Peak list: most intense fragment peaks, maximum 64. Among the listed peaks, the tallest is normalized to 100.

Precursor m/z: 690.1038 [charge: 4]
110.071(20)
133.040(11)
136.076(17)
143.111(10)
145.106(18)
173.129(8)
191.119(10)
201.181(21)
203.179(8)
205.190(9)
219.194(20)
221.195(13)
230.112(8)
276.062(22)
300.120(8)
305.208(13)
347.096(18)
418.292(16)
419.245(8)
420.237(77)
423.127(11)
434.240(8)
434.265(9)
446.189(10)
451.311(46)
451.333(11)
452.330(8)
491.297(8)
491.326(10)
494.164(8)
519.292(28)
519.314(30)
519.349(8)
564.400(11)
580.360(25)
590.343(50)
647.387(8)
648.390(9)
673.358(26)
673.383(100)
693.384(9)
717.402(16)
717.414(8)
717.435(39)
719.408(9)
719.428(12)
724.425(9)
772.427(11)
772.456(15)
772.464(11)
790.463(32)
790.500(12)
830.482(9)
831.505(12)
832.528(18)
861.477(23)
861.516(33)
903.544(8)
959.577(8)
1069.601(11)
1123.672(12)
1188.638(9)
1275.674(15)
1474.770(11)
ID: [+304.2054]-DVATVAFC[+57.0215]DAQSTQEIHEK[+304.2054]
Chance of being right: 99%
PTMs: an iTRAQ 8-plex tag on the N-terminus, carbamidomethylation on C8 and an iTRAQ 8-plex tag on K19; Molecular formula: C104[13C]14H189N31[15N]2O40S; Theoretical neutral mass: 2756.3901 Da; Cleavages seen: 12 of 18; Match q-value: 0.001; Protein's organism: Felis catus; Observed mass: 2756.386 Da; Residues the ladder does not order: T4-V5, F7-D9, A10-Q11, T13-E15
Ions assigned:
110.071	imm. H
133.040	imm. C(cam)
230.112	int(TQ)
276.062	int(C[+57.0215]D)
305.208	tag ion
420.237	b1
451.311	y1
494.164	int(AFC[+57.0215]D)
519.314	b2
580.360	y2
590.343	b3
673.383	b4-18
717.414	y3
772.456	b5-18
790.463	b5
830.482	y4
861.477	b6
1069.601	y6-18
1188.638	y7
1275.674	y8
1474.770	y10

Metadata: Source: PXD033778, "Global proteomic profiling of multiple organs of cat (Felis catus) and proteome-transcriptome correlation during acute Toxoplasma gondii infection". Source species: Felis catus. Sample details: time: 7 days post-infection. The protease here was trypsin. MS instrument: TripleTOF 5600.